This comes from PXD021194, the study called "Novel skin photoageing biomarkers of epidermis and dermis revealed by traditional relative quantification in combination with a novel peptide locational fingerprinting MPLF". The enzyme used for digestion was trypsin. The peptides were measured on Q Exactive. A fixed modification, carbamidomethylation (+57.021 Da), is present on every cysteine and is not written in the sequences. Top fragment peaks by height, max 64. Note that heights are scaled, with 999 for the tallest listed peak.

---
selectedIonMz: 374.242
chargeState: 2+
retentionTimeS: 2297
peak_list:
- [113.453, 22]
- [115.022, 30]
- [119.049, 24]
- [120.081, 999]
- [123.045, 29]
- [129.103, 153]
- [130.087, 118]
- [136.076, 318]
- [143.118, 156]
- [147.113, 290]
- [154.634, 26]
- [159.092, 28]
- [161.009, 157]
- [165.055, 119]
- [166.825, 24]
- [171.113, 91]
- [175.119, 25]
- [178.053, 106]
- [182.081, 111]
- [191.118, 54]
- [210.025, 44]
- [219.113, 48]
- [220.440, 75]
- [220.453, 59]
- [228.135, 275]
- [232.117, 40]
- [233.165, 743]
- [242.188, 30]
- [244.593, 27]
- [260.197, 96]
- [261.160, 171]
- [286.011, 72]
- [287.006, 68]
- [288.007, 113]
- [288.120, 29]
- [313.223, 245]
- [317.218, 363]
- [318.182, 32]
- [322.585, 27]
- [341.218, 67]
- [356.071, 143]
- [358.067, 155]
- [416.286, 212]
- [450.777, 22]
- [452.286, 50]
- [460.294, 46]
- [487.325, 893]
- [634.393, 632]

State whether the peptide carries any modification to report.
No.

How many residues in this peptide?
Length: 7 residues.

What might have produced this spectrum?
LFAVGIK
Reliability: 99%

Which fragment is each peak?
120.081	imm F
129.103	y1-18
130.087	y1-17
143.118	int. AV-28
147.113	y1
171.113	int. AV
191.118	int. FA-28
219.113	int. FA
228.135	int. AVG
233.165	a2
242.188	y2-18
260.197	y2
261.160	b2
317.218	y3
318.182	int. FAV
341.218	int. AVGI
416.286	y4
487.325	y5
634.393	y6